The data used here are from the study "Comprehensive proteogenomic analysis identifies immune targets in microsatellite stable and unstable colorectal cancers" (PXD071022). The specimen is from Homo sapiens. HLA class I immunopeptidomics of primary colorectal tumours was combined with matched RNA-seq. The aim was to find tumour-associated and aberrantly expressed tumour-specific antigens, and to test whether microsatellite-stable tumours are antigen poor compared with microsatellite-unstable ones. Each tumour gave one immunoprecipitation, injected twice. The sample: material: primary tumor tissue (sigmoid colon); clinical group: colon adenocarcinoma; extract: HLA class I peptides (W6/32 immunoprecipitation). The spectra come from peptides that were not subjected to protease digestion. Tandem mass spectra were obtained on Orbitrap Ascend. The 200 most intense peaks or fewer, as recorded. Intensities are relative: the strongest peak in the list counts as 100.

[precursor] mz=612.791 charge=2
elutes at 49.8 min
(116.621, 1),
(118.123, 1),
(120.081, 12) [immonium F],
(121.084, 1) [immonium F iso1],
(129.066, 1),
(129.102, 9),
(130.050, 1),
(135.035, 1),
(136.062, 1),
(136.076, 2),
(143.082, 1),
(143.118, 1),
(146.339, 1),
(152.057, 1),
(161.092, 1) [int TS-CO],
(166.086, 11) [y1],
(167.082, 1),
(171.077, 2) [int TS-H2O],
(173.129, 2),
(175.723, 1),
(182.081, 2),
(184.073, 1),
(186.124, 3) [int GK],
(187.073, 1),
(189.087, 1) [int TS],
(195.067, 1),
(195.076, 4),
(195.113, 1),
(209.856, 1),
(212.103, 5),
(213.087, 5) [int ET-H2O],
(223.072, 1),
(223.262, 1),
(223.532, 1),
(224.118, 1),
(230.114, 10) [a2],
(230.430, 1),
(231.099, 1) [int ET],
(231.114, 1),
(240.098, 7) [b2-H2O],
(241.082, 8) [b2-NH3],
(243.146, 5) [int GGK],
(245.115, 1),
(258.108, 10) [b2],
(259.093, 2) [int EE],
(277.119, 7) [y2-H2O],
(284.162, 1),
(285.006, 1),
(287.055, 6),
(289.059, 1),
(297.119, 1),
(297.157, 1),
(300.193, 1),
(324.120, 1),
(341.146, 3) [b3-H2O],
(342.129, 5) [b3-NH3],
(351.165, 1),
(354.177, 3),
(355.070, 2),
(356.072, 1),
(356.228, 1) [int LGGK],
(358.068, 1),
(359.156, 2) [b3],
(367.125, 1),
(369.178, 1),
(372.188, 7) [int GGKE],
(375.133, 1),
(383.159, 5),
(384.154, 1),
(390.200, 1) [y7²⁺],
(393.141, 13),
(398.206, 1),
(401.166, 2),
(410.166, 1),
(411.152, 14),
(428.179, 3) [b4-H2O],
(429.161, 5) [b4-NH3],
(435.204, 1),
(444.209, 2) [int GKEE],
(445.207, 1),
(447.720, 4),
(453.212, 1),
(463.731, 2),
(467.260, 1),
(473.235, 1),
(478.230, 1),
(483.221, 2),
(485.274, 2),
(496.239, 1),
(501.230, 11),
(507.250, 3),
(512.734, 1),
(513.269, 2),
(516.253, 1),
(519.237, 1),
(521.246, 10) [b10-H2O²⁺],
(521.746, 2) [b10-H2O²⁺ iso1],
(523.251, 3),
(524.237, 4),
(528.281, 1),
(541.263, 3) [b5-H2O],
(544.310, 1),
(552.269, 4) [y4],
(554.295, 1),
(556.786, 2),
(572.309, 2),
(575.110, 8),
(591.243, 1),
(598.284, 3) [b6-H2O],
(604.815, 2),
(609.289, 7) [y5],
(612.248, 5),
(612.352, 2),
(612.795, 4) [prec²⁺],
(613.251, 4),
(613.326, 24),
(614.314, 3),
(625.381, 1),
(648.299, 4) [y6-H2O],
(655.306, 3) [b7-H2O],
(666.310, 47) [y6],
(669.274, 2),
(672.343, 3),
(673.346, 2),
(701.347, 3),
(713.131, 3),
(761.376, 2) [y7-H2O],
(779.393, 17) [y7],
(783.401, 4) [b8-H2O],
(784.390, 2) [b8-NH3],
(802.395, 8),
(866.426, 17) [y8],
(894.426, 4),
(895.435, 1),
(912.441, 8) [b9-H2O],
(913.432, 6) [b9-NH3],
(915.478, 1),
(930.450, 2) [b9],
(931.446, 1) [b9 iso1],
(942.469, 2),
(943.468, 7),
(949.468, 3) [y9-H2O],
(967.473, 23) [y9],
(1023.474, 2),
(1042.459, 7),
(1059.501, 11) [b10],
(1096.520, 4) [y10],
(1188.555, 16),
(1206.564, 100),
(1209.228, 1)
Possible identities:
- QETSLGGKEEF 0.99
Modified residues: none; Formula: C52H81N13O21; Matched intensity: 45%; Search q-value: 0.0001; Protein: Polymeric immunoglobulin receptor (PIGR, P01833); Organism: Homo sapiens